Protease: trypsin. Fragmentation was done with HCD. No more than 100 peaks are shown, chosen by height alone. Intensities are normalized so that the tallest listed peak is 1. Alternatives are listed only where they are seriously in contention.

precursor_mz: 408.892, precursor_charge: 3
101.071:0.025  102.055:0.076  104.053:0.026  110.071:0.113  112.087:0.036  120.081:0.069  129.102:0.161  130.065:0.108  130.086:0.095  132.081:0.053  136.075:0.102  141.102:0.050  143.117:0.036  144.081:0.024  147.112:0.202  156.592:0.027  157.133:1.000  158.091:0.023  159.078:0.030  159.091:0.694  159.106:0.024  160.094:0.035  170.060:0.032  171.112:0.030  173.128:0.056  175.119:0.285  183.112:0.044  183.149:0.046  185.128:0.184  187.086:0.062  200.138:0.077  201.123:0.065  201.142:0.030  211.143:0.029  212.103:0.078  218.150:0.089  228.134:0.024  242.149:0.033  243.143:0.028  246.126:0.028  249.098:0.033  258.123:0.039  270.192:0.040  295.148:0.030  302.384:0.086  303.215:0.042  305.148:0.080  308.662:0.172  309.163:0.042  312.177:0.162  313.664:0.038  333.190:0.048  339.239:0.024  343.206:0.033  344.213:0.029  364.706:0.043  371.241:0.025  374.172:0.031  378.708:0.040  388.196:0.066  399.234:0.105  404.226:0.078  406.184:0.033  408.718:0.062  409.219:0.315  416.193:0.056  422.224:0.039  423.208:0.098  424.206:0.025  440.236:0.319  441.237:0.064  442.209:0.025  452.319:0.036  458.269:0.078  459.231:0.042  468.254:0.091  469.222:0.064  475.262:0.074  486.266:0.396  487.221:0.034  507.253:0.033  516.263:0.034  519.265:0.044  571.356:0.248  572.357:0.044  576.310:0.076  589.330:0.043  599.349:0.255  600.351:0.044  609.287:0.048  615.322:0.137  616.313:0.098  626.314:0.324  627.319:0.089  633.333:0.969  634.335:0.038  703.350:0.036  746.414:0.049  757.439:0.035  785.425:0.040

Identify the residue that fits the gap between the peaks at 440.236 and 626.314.
Observed 186.078, residue mass 186.079, matched to tryptophan (W).

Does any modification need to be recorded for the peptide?
No, none.

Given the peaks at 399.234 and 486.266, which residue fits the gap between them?
The spacing of 87.032 matches serine (S), whose residue mass is 87.032.

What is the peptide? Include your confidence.
RLESIWQHR
Probability correct: 0.99

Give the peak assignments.
101.07 imm. Q
102.06 imm. E
110.07 imm. H
112.09 imm. R-NH3
156.59 y(2)(2+)
158.09 y(1)-NH3
159.09 imm. W
160.09 imm. W 13C
175.12 y(1)
270.19 b(2)
295.15 y(2)-NH3
305.15 y(4)-NH3(2+)
312.18 y(2)
313.66 y(4)(2+)
371.24 a(3)
399.23 b(3)
422.22 y(3)-H2O
423.21 y(3)-NH3
424.21 y(3)-NH3 13C
440.24 y(3)
441.24 y(3) 13C
458.27 a(4)
468.25 b(4)-H2O
486.27 b(4)
571.36 a(5)
572.36 a(5) 13C
599.35 b(5)
600.35 b(5) 13C
609.29 y(4)-NH3
626.31 y(4)
627.32 y(4) 13C
757.44 a(6)
785.43 b(6)
Probably mixed in: ALGTAWAK, 2+, precursor 409.23. Ions: y(1) 147.11, b(2) 185.13, y(2) 218.15, b(3) 242.15, y(3) 404.23, y(4) 475.26, y(5) 576.31, y(6) 633.33, y(7) 746.41